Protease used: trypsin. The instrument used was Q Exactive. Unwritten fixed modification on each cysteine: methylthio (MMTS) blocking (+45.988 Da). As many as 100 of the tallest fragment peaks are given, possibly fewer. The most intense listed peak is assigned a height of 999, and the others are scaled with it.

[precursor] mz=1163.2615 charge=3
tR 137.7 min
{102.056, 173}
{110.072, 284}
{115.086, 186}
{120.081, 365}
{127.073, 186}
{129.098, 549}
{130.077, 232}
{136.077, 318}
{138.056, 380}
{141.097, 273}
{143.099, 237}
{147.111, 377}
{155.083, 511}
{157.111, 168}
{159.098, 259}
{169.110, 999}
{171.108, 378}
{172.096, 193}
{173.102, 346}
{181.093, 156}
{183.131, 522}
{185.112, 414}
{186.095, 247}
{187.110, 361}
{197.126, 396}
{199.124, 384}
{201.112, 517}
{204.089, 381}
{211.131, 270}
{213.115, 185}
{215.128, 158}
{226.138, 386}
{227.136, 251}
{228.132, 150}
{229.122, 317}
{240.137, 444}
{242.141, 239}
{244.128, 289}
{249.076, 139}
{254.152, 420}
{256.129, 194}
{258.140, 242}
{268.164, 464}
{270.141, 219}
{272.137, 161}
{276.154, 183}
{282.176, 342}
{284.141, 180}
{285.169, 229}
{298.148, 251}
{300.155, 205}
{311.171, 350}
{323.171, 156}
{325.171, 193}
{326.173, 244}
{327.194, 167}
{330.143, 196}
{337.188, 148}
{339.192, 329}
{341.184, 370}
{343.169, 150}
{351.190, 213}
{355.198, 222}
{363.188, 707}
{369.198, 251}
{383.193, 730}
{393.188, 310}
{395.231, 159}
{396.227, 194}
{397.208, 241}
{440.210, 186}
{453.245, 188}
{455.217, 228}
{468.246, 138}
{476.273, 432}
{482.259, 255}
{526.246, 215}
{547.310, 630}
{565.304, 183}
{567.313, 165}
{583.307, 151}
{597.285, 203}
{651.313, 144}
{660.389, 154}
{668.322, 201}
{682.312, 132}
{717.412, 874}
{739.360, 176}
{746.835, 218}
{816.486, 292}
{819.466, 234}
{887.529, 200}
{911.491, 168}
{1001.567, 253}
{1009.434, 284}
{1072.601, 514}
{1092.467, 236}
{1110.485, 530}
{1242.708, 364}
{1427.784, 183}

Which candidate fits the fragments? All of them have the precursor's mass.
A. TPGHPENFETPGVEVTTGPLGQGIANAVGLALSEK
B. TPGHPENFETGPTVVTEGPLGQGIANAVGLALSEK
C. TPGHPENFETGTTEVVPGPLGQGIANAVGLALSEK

Candidate A: TPGHPENFETPGVEVTTGPLGQGIANAVGLALSEK. Counting the matched b and y ions gives 20 for A, 18 for B and 18 for C.

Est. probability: 99%
Peak assignments: E immonium 102.056, H immonium 110.072, F immonium 120.081, y1 147.111, a3 228.132, int. PGV 254.152, b3 256.129, y2-H2O 258.140, int. GPL 268.164, y2 276.154, int. TPGV 355.198, y3 363.188, int. PGVE 383.193, b4 393.188, int. PLGQ 396.227, int. PLGQG 453.245, y4 476.273, int. PGVEV 482.259, y5 547.310, int. PGVEVT 583.307, y6 660.389, b13++ 682.312, y7 717.412, b14++ 746.835, y8 816.486, y17++ 819.466, y9 887.529, y10 1001.567, b9 1009.434, y11 1072.601, b10-H2O 1092.467, b10 1110.485, y13 1242.708, y15 1427.784